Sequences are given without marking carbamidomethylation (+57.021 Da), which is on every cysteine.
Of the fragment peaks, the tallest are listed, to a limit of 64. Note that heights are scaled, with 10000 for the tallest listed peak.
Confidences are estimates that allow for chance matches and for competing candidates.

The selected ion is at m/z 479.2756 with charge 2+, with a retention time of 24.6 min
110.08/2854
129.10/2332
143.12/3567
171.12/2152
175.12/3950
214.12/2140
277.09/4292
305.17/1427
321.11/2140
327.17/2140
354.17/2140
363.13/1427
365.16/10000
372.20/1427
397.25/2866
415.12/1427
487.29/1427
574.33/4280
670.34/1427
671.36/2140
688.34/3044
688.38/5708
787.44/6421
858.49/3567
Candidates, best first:
* VAVNSVNVR (confidence 99%)
PTMs: none
Molecular formula: C40H72N14O13
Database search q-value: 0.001
Residues the ladder does not order: S5-V8
What each peak is:
110.08/2854 ?
129.10/2332 ?
143.12/3567 a2
171.12/2152 ?
175.12/3950 y1
214.12/2140 ?
277.09/4292 ?
305.17/1427 ?
321.11/2140 ?
327.17/2140 ?
354.17/2140 ?
363.13/1427 ?
365.16/10000 ?
372.20/1427 ?
397.25/2866 ?
415.12/1427 ?
487.29/1427 ?
574.33/4280 y5
670.34/1427 ?
671.36/2140 y6-17
688.34/3044 ?
688.38/5708 y6
787.44/6421 y7
858.49/3567 y8

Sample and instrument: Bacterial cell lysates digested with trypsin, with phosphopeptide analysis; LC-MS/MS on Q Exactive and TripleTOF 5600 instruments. Experimental condition: organism: Helicobacter pylori. The digest was prepared with trypsin.